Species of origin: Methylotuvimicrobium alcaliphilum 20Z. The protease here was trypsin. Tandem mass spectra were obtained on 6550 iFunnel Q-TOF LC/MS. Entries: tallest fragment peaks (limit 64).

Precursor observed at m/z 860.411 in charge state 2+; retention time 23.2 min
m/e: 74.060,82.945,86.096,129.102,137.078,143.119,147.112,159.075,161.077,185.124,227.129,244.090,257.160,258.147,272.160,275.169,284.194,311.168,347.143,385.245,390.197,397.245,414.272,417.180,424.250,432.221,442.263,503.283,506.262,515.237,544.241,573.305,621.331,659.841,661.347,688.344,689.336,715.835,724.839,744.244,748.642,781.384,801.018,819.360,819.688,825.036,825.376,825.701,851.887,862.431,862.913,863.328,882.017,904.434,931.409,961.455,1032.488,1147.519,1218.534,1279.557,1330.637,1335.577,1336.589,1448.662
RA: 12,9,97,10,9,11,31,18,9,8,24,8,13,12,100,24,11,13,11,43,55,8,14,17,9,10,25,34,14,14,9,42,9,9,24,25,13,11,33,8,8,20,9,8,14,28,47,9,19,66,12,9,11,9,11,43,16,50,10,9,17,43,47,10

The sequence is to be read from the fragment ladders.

The precursor at m/z 860.411 with charge 2+ has a neutral mass of 1718.807 Da.

Here is the y series, read from the C-terminus and starting from water plus a proton (19.018):
y1 147.112: +128.094 = K
y2 275.169: +128.057 = Q
y3 390.197: +115.028 = D
y4 503.283: +113.086 = L/I
y6 661.347: +158.064 = tentatively A + S, or G + T, order unknown
y8 904.434: +243.087 = tentatively D + Q, or E + N, or G + W, order unknown
y9 961.455: +57.021 = G
y10 1032.488: +71.033 = A
y11 1147.519: +115.031 = D
y13 1335.577: +188.058 = tentatively G + M, order unknown
y14 1448.662: +113.085 = L/I
How far from the last y ion to MH+? 271.15 = a gap, not read here

b ladder from the N-terminus, baseline proton = 1.007:
b2 159.075: +158.068 = tentatively A + S, or G + T, order unknown
b3 272.160: +113.085 = L/I
b4 385.245: +113.085 = L/I
b5 442.263: +57.018 = G
b6 573.305: +131.042 = M
b7 688.344: +115.039 = D
b 1330.637: +642.293 = a gap, not read here
From the end of the b ladder to the whole peptide (MH+, less water): 371.17 = a gap, not read here

That gives {158.068}LLGMDAG{243.087}{158.064}LDQK; these steps do not settle the rest. L stands for leucine or isoleucine, which have the same mass.

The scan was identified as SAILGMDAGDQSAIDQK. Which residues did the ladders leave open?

158.068: SA, 158.069 by calculation
243.087: DQ, 243.086 by calculation
158.064: SA, 158.069 by calculation
Whole peptide: calculated 1718.815 Da, measured 1718.807.

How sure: 99%
Fragment annotation: 147.112 [y1]; 275.169 [y2]; 390.197 [y3]; 503.283 [y4]; 661.347 [y6]; 904.434 [y8]; 961.455 [y9]; 1032.488 [y10]; 1147.519 [y11]; 1335.577 [y13]; 1448.662 [y14]; 724.839 [y14++]; 781.384 [y15++]; 159.075 [b2]; 272.160 [b3]; 385.245 [b4]; 442.263 [b5]; 573.305 [b6]; 688.344 [b7]; 931.409 [b10]; 1330.637 [b14]; 129.102 [y1-H2O]; 257.160 [y2-H2O]; 258.147 [y2-NH3]; 715.835 [y14-H2O++]; 424.250 [b5-H2O]; 414.272 [a5]; 851.887 [precursor-NH3++]; 244.090 [DQ internal]; 284.194 [ILG internal]; 417.180 [LGMD internal]; 86.096 [L/I immonium]; 1336.589 [y13 13C]